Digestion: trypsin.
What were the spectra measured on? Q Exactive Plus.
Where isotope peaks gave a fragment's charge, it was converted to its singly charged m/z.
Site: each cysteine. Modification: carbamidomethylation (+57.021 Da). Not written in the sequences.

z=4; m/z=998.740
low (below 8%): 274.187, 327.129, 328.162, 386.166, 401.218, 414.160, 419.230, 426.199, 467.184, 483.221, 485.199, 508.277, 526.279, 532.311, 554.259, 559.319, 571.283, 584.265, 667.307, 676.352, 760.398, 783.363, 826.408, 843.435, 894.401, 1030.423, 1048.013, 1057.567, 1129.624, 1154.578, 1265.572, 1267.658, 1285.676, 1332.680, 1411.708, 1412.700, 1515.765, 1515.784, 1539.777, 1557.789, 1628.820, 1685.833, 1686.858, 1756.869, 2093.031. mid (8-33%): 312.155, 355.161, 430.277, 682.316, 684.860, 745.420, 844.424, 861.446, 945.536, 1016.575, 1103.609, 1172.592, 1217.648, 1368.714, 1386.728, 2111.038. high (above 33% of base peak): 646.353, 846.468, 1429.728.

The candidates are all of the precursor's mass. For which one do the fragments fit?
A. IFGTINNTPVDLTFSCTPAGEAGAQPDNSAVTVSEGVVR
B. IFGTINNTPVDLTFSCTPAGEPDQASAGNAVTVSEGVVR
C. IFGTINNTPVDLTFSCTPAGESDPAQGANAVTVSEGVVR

It is A, IFGTINNTPVDLTFSCTPAGEAGAQPDNSAVTVSEGVVR.

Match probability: 99%
Labelled peaks:
274.187,y2+
312.155,int(PVD)
327.129,int(PDN)
328.162,int(AGAQ)
355.161,int(PAGE)
401.218,b4-H2O+
414.160,int(PDNS)
419.230,b4+
426.199,int(PAGEA)
430.277,y4+
483.221,int(PAGEAG)
485.199,int(PDNSA)
532.311,b5+
559.319,y5+
584.265,int(PDNSAV)
646.353,b6+
745.420,y7+
760.398,b7+
843.435,y17++
844.424,b8-NH3+
846.468,y8+
861.446,b8+
945.536,y9+
1016.575,y10+
1057.567,b10+
1103.609,y11+
1154.578,b11-H2O+
1172.592,b11+
1217.648,y12+
1267.658,b12-H2O+
1285.676,b12+
1332.680,y13+
1368.714,b13-H2O+
1386.728,b13+
1411.708,y14-H2O+
1412.700,y14-NH3+
1429.728,y14+
1515.784,b14-H2O+
1539.777,y15-H2O+
1557.789,y15+
1628.820,y16+
1685.833,y17+
1756.869,y18+
2093.031,y22-H2O+
2111.038,y22+